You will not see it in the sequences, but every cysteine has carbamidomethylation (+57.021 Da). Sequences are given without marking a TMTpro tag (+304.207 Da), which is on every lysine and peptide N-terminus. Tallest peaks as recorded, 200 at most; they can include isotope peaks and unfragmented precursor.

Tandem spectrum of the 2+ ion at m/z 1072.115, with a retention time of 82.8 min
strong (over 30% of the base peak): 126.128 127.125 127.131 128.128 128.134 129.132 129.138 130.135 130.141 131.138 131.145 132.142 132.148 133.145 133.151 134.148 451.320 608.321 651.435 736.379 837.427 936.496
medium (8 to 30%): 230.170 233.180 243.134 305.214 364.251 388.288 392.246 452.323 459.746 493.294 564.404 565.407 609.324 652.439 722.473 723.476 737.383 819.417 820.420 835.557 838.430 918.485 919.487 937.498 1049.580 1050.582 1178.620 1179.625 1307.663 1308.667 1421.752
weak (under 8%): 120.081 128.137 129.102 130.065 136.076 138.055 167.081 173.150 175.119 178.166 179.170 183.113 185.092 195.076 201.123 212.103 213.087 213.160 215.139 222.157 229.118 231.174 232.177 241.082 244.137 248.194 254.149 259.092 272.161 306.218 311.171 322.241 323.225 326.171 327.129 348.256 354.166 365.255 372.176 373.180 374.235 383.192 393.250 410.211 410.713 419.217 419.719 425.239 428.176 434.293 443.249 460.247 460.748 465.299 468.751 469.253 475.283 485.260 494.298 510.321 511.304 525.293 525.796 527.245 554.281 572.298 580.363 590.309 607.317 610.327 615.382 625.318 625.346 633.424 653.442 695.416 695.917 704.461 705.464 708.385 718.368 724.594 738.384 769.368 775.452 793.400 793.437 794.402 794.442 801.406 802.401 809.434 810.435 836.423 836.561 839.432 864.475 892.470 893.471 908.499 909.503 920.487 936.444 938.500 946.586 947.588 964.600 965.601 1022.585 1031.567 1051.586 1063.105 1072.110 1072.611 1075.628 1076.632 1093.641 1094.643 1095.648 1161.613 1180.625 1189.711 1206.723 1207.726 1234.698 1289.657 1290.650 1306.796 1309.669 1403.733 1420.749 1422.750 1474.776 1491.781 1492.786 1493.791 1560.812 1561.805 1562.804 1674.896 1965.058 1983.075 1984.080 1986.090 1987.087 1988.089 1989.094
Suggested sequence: STDQTVLEELASIK selected as M+1 [good, 90%]
Mods: only the fixed ones; Elemental formula: C81[13C]14H162N18[15N]4O32; Bond coverage: 13 of 13; Precursor neutral mass: 2142.215 Da (M+1 peak)
Interpreted peaks: 126.13 -> tag reporter, 127.13 -> tag reporter, 127.13 -> tag reporter, 128.13 -> tag reporter, 128.13 -> tag reporter, 128.14 -> tag reporter, 129.13 -> tag reporter, 129.14 -> tag reporter, 130.14 -> tag reporter, 130.14 -> tag reporter, 131.14 -> tag reporter, 131.15 -> tag reporter, 132.14 -> tag reporter, 132.15 -> tag reporter, 133.15 -> tag reporter, 133.15 -> tag reporter, 134.15 -> tag reporter, 183.11 -> internal TV-H2O, 201.12 -> internal TV, 213.16 -> internal VL, 215.14 -> internal LE-CO, 241.08 -> internal EE-H2O, 243.13 -> internal LE, 244.14 -> internal LE isotope, 254.15 -> internal LAS-H2O, 259.09 -> internal EE, 272.16 -> internal LAS, 305.21 -> intact tag, 306.22 -> intact tag isotope, 354.17 -> internal LEE-H2O, 364.25 -> a1, 365.26 -> a1 isotope, 372.18 -> internal LEE, 373.18 -> internal LEE isotope, 392.25 -> b1, 393.25 -> b1 isotope, 434.29 -> y1-NH3, 443.25 -> internal TVLE, 451.32 -> y1, 452.32 -> y1 isotope, 465.30 -> a2, 475.28 -> b2-H2O, 485.26 -> internal LEEL, 493.29 -> b2, 494.30 -> b2 isotope, 564.40 -> y2, 565.41 -> y2 isotope, 590.31 -> b3-H2O, 608.32 -> b3, 609.32 -> b3 isotope, 610.33 -> b3 2nd isotope, 633.42 -> y3-H2O, 651.44 -> y3, 652.44 -> y3 isotope, 653.44 -> y3 2nd isotope, 695.42 -> y10-NH3++, 695.92 -> y10-NH3++ isotope, 704.46 -> y4-H2O, 705.46 -> y4-H2O isotope, 708.39 -> a4, 718.37 -> b4-H2O, 722.47 -> y4, 723.48 -> y4 isotope, 736.38 -> b4, 737.38 -> b4 isotope, 738.38 -> b4 2nd isotope, 809.43 -> a5, 810.44 -> a5 isotope, 819.42 -> b5-H2O, 820.42 -> b5-H2O isotope, 835.56 -> y5, 836.56 -> y5 isotope, 837.43 -> b5, 838.43 -> b5 isotope, 839.43 -> b5 2nd isotope, 908.50 -> a6, 909.50 -> a6 isotope, 918.49 -> b6-H2O, 919.49 -> b6-H2O isotope, 920.49 -> b6-H2O 2nd isotope, 936.50 -> b6, 937.50 -> b6 isotope, 938.50 -> b6 2nd isotope, 946.59 -> y6-H2O, 947.59 -> y6-H2O isotope, 964.60 -> y6, 965.60 -> y6 isotope, 1031.57 -> b7-H2O, 1049.58 -> b7, 1050.58 -> b7 isotope, 1051.59 -> b7 2nd isotope, 1063.11 -> parent-NH3++, 1075.63 -> y7-H2O, 1076.63 -> y7-H2O isotope, 1093.64 -> y7, 1094.64 -> y7 isotope, 1095.65 -> y7 2nd isotope, 1178.62 -> b8, 1179.63 -> b8 isotope, 1180.63 -> b8 2nd isotope, 1206.72 -> y8, 1207.73 -> y8 isotope, 1289.66 -> b9-H2O, 1290.65 -> b9-H2O isotope, 1307.66 -> b9, 1308.67 -> b9 isotope, 1309.67 -> b9 2nd isotope, 1403.73 -> b10-NH3, 1420.75 -> b10, 1421.75 -> b10 isotope, 1422.75 -> b10 2nd isotope, 1491.78 -> b11, 1492.79 -> b11 isotope, 1493.79 -> b11 2nd isotope, 1560.81 -> b12-H2O, 1561.81 -> b12-H2O isotope, 1562.80 -> b12-H2O 2nd isotope

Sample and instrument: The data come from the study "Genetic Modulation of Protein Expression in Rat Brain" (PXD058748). Organism(s): Rattus norvegicus. Whole brain lysed in urea, Lys-C and trypsin digestion, 11-plex or 16-plex TMT labelling, offline basic reversed-phase fractionation, acidic LC-MS/MS on Orbitrap Fusion. The sample: material: whole brain. The enzyme used for digestion was trypsin. Acquisition: HCD on Orbitrap Fusion.